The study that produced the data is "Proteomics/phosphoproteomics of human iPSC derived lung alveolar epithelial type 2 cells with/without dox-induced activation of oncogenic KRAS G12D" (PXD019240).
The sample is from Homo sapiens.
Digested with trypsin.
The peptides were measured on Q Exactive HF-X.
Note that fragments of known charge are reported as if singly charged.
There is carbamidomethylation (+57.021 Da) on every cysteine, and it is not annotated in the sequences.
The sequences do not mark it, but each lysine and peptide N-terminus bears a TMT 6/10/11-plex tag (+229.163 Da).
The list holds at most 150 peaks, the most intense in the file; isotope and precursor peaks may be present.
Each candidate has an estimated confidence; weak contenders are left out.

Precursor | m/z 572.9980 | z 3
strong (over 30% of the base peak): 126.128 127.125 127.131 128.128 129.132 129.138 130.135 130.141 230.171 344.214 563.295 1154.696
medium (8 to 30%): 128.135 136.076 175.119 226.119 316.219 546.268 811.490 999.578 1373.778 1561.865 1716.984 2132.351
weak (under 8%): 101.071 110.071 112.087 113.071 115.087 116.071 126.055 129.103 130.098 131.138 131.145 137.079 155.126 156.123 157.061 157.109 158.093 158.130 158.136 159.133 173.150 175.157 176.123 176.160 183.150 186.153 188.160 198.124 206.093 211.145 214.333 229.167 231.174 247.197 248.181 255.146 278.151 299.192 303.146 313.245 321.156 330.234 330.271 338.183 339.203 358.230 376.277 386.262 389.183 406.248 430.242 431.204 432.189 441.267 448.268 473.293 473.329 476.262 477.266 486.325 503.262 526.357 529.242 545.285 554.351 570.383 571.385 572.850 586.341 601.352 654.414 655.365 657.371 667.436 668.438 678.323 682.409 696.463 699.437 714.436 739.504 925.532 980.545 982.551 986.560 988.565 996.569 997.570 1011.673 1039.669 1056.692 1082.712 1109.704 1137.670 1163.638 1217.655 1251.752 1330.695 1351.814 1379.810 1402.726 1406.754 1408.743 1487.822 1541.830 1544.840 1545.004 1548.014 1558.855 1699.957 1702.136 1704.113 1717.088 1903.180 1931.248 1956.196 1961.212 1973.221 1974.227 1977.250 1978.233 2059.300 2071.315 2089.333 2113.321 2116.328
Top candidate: NPLQKDPQYR (prob. 0.99)
Organism: Homo sapiens; Neutral mass: 1715.972 Da; Stretches of unproven order: none
Annotation: [(563.295, "y4"), (129.132, "tag reporter"), (1154.696, "b6"), (127.131, "tag reporter"), (127.125, "tag reporter"), (128.128, "tag reporter"), (126.128, "tag reporter"), (130.141, "tag reporter"), (230.171, "intact tag"), (130.135, "tag reporter"), (129.138, "tag reporter"), (344.214, "b1"), (128.135, "tag reporter"), (1716.984, "parent"), (175.119, "y1"), (811.490, "int(PLQKD)"), (226.119, "int(PQ)"), (1373.778, "y9"), (316.219, "a1"), (546.268, "y4-NH3"), (136.076, "immonium Y"), (1039.669, "b5"), (158.093, "y1-NH3"), (601.352, "int(QKD)"), (554.351, "b3"), (321.156, "y2-NH3"), (1379.810, "b8"), (112.087, "immonium R-NH3"), (231.174, "intact tag M+1"), (526.357, "a3"), (473.293, "int(KD)"), (1351.814, "a8"), (1137.670, "b6-NH3"), (389.183, "int(PQY)"), (682.409, "b4"), (338.183, "y2"), (441.267, "b2"), (198.124, "int(PQ-CO)"), (131.138, "tag reporter"), (183.150, "int(PL-CO)"), (101.071, "immonium Q"), (1011.673, "a5"), (131.145, "tag reporter"), (1163.638, "y7"), (696.463, "int(PLQK)"), (714.436, "int(LQKD)"), (339.203, "int(PLQ)"), (157.109, "y1-H2O"), (545.285, "y4-H2O"), (176.123, "y1 M+1"), (211.145, "int(PL)"), (137.079, "immonium Y M+1"), (678.323, "y5"), (486.325, "int(QK)"), (654.414, "a4"), (1251.752, "b7")]